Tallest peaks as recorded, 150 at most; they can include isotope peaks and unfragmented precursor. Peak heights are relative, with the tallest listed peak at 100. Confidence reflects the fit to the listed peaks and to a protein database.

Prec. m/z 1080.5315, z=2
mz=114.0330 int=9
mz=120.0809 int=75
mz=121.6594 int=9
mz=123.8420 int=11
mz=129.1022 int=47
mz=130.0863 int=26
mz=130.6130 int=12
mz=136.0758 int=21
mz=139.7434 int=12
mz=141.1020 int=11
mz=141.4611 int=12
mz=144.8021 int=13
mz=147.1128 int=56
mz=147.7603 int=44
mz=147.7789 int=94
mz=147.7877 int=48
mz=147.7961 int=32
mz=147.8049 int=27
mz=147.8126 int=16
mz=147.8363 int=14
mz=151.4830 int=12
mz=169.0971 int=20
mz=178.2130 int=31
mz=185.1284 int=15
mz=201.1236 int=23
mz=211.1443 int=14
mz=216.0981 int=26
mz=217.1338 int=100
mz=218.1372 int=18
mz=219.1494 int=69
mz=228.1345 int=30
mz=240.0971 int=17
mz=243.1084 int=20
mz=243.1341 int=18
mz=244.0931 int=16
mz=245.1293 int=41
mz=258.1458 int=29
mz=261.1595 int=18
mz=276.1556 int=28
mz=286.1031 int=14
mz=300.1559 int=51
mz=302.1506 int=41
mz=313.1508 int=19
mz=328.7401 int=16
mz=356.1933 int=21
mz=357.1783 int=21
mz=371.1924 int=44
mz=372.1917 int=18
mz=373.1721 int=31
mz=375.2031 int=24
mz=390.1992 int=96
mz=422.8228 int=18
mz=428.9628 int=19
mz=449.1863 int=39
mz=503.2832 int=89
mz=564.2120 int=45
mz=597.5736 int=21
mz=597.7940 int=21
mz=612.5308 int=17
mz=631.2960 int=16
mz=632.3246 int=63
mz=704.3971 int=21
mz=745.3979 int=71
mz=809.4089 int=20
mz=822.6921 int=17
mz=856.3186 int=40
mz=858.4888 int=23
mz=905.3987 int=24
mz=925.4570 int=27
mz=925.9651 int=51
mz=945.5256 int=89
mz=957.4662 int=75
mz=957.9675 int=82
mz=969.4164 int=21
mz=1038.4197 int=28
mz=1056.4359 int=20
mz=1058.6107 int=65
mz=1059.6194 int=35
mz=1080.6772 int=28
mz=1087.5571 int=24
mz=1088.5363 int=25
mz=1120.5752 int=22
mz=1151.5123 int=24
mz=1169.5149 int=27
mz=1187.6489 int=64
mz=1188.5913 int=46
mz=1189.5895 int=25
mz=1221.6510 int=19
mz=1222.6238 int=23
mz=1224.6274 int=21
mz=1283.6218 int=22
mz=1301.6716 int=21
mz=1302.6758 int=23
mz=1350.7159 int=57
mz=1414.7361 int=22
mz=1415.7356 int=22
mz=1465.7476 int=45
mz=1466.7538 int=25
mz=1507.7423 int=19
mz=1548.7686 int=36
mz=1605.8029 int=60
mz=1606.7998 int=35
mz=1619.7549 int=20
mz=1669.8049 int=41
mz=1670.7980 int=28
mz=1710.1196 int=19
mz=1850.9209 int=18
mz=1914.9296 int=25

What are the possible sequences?
#1 FVPFGM[Oxidation]DYELSLLEINEK (confident)

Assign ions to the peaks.
120.08 → F immonium
129.10 → y1-18
130.09 → y1-17
136.08 → Y immonium
147.11 → y1
219.15 → a2
258.15 → y2-18
276.16 → y2
302.15 → internal-PFG
357.18 → internal-EIN
372.19 → y3-18
373.17 → y3-17
390.20 → y3
449.19 → internal-PFGM[Oxidation]
503.28 → y4
564.21 → internal-PFGM[Oxidation]D
632.32 → y5
858.49 → y7
925.46 → y16-64^2
925.97 → y16-64^2 13C
945.53 → y8
957.47 → y16^2
957.97 → y16^2 13C
1058.61 → y9
1059.62 → y9 13C
1187.65 → y10
1350.72 → y11
1465.75 → y12
1466.75 → y12 13C
1548.77 → y13-64
1605.80 → y14-64
1606.80 → y14-64 13C
1669.80 → y14
1670.80 → y14 13C

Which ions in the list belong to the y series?
y1, y2, y3, y4, y5, y7, y8, y9, y10, y11, y12, y14 and y16.

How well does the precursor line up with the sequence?
Against the calculated m/z of 1080.5321, the error is -0.6 ppm.

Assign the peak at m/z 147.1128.
m/z: 147.1128 | Ion: y1 | Description: the last residue (K), charge 1+